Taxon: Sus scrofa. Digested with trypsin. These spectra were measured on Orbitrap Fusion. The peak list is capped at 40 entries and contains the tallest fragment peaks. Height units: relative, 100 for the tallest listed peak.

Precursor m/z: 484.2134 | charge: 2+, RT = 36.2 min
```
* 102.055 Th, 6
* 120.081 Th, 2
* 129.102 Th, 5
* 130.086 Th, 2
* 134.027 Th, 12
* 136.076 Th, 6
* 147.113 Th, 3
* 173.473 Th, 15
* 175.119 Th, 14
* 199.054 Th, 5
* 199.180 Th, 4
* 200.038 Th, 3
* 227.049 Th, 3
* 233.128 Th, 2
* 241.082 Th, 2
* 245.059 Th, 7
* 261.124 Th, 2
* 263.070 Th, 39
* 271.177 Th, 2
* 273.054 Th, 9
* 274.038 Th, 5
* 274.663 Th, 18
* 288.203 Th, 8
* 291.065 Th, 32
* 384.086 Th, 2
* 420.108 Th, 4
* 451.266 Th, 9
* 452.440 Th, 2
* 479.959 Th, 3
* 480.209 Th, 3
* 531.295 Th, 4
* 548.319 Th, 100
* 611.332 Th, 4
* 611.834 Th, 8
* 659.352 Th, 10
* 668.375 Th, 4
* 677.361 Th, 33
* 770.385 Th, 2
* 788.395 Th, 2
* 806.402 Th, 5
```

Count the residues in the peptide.
The peptide is 7 residues long.

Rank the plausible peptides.
C(+58.01)EEPYLR
Est. probability: 0.99

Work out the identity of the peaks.
ion	m/z
y1 +R	175.12
y2 +L	288.20
y3 +Y	451.27
y4 +P	548.32
y4++	274.66
y5 +E	677.36
y6 +E	806.40
b2 +C(+58.01)E	291.07
b3 +E	420.11
y2-NH3	271.18
y4-NH3	531.30
y5-H2O	659.35
y6-H2O	788.40
b2-H2O	273.05
a1	134.03
a2	263.07
internal PY-CO	233.13
internal PY	261.12
immonium E	102.06
immonium Y	136.08

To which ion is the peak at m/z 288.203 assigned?
m/z 288.203 is labelled y2, which refers to the last 2 residues (LR), charge 1+.

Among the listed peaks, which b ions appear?
b2 and b3.

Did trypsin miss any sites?
Count: 0.